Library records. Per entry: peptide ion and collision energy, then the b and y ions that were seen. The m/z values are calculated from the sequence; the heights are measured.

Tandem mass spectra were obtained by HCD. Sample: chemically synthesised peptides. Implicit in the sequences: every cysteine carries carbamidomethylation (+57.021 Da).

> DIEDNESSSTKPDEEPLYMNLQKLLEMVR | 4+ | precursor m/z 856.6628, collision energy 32
175.119 30 = y1
229.118 100 = b2
274.187 5 = y2
358.161 23 = b3
405.228 23 = y3
444.770 6 = y7++
473.188 8 = b4
534.270 17 = y4
565.342 8 = y9++
583.325 11 = y14+++
587.231 4 = b5
622.363 11 = y10++
647.354 30 = y5
687.883 14 = y11++
716.273 10 = b6
740.046 7 = y18+++
760.439 41 = y6
769.415 25 = y12++
782.745 5 = y19+++
825.957 9 = y13++
845.438 7 = y21+++
874.484 60 = y14++
888.534 27 = y7
903.459 24 = y23+++
939.005 4 = y15++
946.474 7 = y24+++
984.488 14 = y25+++
1003.526 8 = y16++
1016.592 32 = y8
1022.830 19 = y26+++
1065.844 38 = y27+++
1109.566 62 = y18++
1129.676 13 = y9
1173.613 11 = y19++
1243.719 15 = y10
1374.760 15 = y11
1537.823 7 = y12

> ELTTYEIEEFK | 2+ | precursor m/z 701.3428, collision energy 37
147.113 38 = y1
243.134 76 = b2
294.181 100 = y2
333.179 4 = y5++
344.182 7 = b3
423.224 37 = y3
445.229 2 = b4
552.266 55 = y4
608.293 5 = b5
665.350 48 = y5
737.335 4 = b6
794.393 42 = y6
957.456 36 = y7
1058.504 15 = y8
1159.552 13 = y9

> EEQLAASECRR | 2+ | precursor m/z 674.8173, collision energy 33
175.119 47 = y1
259.092 14 = b2
331.220 3 = y2
354.166 3 = y5++
387.151 57 = b3
389.685 8 = y6++
425.203 14 = y7++
481.745 15 = y8++
491.251 28 = y3
500.235 15 = b4
545.775 100 = y9++
571.272 15 = b5
610.296 94 = y10++
620.293 7 = y4
642.309 10 = b6
707.325 10 = y5
778.362 13 = y6
849.400 17 = y7
962.484 6 = y8
1090.542 3 = y9
1174.516 18 = b10